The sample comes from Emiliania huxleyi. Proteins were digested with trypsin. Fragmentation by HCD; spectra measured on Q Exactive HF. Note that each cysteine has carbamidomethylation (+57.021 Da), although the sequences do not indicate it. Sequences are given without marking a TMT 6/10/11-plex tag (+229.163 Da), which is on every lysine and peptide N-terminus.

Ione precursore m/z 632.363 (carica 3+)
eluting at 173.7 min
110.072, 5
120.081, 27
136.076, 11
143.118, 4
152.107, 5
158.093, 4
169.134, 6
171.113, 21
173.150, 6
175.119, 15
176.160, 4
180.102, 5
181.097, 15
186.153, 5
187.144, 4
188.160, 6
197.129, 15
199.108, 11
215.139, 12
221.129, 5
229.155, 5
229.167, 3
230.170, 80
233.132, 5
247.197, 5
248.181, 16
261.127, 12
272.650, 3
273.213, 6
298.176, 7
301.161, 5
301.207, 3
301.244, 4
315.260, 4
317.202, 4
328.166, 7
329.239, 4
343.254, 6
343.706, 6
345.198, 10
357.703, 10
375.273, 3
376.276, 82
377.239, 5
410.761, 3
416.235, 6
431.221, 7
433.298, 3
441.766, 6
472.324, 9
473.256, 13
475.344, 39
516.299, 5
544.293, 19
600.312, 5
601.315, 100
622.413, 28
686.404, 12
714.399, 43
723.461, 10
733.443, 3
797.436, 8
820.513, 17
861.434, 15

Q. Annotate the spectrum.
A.
376.28  y1+ +K
475.34  y2+ +V
622.41  y3+ +F
723.46  y4+ +T
820.51  y5+ +P
410.76  y5++
345.20  b1+ +D
416.24  b2+ +A
473.26  b3+ +G
544.29  b4+ +A
601.32  b5+ +G
714.40  b6+ +I
861.43  b7+ +M[Oxidation]
797.44  b7-CH4SO+
317.20  a1+
516.30  a4+
686.40  a6+
143.12  internal GI-CO
171.11  internal GI
181.10  internal TP-H2O
187.14  internal LT-CO
197.13  internal LT-H2O
199.11  internal TP
215.14  internal LT
233.13  internal IM[Oxidation]-CO
261.13  internal IM[Oxidation]
120.08  imm(F)
230.17  whole tag

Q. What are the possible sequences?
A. DAGAGIM[Oxidation]LTPTFVK
Confidence: 0.99

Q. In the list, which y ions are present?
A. y1, y2, y3, y4 and y5.

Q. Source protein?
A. Glyceraldehyde 3-phosphate dehydrogenase NAD(P) binding domain-containing protein (EMIHUDRAFT_421124, R1F431), residues 290 to 303.

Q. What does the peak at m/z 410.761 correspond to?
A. m/z 410.761 is assigned as y5++, that is, the last 5 residues (PTFVK), charge 2+.

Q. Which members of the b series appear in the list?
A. b1, b2, b3, b4, b5, b6 and b7.